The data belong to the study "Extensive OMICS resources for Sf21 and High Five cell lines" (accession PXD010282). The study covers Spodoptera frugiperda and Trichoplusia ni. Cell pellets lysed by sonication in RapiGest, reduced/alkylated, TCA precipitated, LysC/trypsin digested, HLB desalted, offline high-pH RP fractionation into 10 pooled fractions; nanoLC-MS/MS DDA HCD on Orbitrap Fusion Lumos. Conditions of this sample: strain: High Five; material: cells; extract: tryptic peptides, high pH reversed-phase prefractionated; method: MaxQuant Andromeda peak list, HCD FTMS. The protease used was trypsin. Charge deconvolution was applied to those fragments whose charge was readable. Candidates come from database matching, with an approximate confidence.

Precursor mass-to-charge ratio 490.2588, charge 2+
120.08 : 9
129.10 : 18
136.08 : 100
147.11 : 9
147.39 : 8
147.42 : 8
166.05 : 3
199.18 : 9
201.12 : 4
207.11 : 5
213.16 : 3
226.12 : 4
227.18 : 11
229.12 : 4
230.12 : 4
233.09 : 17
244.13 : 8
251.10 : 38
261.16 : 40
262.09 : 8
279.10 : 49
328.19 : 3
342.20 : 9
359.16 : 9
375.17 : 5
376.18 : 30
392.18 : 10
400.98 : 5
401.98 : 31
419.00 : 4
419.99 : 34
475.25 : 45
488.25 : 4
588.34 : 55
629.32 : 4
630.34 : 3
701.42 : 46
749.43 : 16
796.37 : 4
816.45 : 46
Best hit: YDILVDNK [secure, 99%]
Modified residues: none
Molecular formula: C44H70N10O15
Intensity explained: 76%
Bond coverage: 7 of 7
Organism: Trichoplusia ni
Residues whose order the peaks leave open: none
Peak assignments: y1-18 129.10 | immonium Y 136.08 | y1 147.11 | internal-IL-28 199.18 | internal-DI-28 201.12 | internal-LV 213.16 | internal-IL 227.18 | internal-DI 229.12 | y2-17 244.13 | a2 251.10 | y2 261.16 | b2 279.10 | internal-LVD 328.19 | internal-DIL 342.20 | y3-17 359.16 | y3 376.18 | b3 392.18 | y4 475.25 | y5 588.34 | y6 701.42 | y7 816.45